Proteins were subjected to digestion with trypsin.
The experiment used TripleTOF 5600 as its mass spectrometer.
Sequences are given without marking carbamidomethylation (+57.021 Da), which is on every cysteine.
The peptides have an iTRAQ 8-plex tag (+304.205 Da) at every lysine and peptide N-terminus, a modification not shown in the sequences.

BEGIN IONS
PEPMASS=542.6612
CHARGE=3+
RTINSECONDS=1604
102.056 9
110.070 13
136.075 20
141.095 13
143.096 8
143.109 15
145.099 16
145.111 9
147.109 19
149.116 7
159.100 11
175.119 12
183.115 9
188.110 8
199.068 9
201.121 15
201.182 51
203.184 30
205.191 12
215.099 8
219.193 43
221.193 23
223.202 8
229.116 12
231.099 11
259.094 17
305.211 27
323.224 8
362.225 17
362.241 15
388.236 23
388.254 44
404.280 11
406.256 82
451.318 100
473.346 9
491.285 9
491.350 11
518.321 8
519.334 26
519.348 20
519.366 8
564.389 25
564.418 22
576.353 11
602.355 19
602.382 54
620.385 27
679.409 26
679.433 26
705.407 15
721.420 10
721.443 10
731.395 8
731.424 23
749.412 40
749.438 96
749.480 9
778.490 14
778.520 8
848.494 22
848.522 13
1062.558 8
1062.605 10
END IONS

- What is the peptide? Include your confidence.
  * TITEVVDLK (99%)

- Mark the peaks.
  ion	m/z
y1	451.318
y2	564.389
y3	679.433
y4	778.490
b1	406.256
b2	519.348
b3	620.385
b4	749.438
b5	848.494
b7	1062.605
y8-NH3²⁺	602.355
b3-H2O	602.382
b4-H2O	731.424
a2	491.350
a4	721.443
EV-CO internal	201.121
VD internal	215.099
EV internal	229.116
TE internal	231.099
imm(E)	102.056
intact tag	305.211